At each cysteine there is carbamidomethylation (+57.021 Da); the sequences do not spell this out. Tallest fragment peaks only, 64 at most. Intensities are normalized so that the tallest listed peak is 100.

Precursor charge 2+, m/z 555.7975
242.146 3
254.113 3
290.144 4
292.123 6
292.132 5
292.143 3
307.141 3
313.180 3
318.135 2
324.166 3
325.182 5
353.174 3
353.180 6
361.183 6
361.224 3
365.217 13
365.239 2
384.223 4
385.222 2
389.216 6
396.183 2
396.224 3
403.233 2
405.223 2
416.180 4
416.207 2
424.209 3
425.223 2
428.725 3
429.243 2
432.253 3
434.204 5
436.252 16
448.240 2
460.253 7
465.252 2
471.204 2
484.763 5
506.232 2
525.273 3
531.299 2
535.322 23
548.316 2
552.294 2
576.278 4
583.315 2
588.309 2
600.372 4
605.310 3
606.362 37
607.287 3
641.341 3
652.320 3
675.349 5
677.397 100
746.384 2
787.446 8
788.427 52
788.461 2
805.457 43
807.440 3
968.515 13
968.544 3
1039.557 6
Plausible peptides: {"AAYQAAVAFAK": "99%"}
Molecular formula: C52H79N13O14 | Theoretical neutral mass: 1109.5869 Da | Mass error: -5.8 ppm | Backbone bonds with an ion: 8 of 10 | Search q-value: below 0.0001 | Source protein: 3-methylmercaptopropionyl-CoA dehydrogenase (CCNA_00078, A0A0H3C3Q3) | Residues: 310-320 | Species: Caulobacter vibrioides | Observed mass: 1109.580 Da | Residues the ladder does not order: F9-K11
Assignments: 677.397 y7; 788.427 y8-NH3; 805.457 y8; 606.362 y6; 535.322 y5; 436.252 y4; 365.217 y3; 968.515 y9; 389.216 internal AVAF; 1039.557 y10; 675.349 b7; 484.763 y9 2+; 434.204 b4; 576.278 b6; 403.233 y8 2+; 746.384 b8

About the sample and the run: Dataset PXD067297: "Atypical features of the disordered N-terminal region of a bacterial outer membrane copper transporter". Taxonomy: Caulobacter vibrioides NA1000. Conditions of this sample: strain: NA1000; medium: PYE. Digestion of the proteins employed trypsin. Spectra from timsTOF Pro.